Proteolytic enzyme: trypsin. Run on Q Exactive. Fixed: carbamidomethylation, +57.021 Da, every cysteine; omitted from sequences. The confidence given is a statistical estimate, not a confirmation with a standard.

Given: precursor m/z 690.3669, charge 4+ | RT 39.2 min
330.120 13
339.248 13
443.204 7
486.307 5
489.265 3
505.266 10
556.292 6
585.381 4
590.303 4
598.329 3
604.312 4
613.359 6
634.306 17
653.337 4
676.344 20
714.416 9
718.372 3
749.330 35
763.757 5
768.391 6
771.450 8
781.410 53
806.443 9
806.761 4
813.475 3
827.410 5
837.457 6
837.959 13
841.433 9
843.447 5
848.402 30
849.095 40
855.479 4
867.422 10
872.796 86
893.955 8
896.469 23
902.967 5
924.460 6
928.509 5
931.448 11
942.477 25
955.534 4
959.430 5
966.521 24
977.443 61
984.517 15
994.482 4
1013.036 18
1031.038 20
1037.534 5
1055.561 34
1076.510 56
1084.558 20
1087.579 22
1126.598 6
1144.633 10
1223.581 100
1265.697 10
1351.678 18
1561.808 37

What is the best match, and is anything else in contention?
  AAAEELLEKEIPLKFVEVDEEQTK, 99%

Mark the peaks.
1223.581 -> y10 | 872.796 -> y22(3+) | 977.443 -> y8 | 1076.510 -> y9 | 781.410 -> y13(2+) | 1561.808 -> y13 | 749.330 -> y6 | 848.402 -> y7 | 966.521 -> y16(2+) | 896.469 -> y23(3+) | 1087.579 -> y18(2+) | 1084.558 -> b10 | 1031.038 -> y17(2+) | 676.344 -> y11(2+) | 1351.678 -> y11 | 634.306 -> y5 | 837.959 -> y14(2+) | 505.266 -> y4 | 714.416 -> int PLKFVE | 893.955 -> y15-NH3(2+) | 827.410 -> b8 | 486.307 -> int PLKF | 959.430 -> y8-H2O | 585.381 -> int PLKFV
Probable second peptide in the scan: KIDTFYYVGLSGFSVGGEK, 3+, precursor 689.69. Ions: 489.265 -> y5 | 768.391 -> b6 | 867.422 -> y9 | 1037.534 -> y11